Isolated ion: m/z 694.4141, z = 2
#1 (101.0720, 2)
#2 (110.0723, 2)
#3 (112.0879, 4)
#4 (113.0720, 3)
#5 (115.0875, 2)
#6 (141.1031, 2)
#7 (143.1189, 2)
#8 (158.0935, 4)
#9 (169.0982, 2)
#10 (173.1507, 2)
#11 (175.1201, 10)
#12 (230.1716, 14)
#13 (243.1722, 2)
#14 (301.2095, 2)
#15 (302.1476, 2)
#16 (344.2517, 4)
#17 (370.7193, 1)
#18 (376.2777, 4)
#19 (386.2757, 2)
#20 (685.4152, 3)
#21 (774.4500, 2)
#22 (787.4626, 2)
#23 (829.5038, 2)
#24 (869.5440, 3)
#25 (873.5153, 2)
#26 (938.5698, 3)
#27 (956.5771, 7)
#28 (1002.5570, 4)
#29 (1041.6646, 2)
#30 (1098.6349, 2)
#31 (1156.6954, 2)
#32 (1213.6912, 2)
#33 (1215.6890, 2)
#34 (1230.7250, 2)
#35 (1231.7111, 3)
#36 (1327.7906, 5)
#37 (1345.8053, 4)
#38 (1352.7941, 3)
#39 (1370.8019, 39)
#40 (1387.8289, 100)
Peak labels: 175.1201 -> y1 +R, 774.4500 -> y8, 873.5153 -> y9 +V, 1002.5570 -> y10 +E, 386.2757 -> b1 +[TMT6plex]-R, 869.5440 -> b6, 956.5771 -> b7 +S, 1156.6954 -> b9 +IS, 158.0935 -> y1-NH3, 302.1476 -> y3-NH3, 938.5698 -> b7-H2O, 685.4152 -> prec-H2O^2, 1387.8289 -> prec, 112.0879 -> R-NH3 immonium, 230.1716 -> cleaved tag
Best hit: [TMT6plex]-REVIAASISGR [0.99]
PTMs: a TMT 6/10/11-plex tag on the N-terminus
Chemical formula: C56[13C]4H107N18[15N]O18
Error: -0.7 ppm
Explained intensity: 62%
Bonds covered: 7 of 10
Protein: Histidinol dehydrogenase (hisD, Q0K687)
Residues: 309-319
Species: Cupriavidus necator
Measured neutral mass: 1386.814 Da
Residues whose order the peaks leave open: I4-A6, I8-S9

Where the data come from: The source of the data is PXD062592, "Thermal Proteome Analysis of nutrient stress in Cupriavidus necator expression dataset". The sample was prepared from Cupriavidus necator H16. Sample conditions: strain: H16; material: cells. Digest: trypsin. Spectrometer: Q Exactive. The software merged each recognised isotope cluster into one peak at charge 1.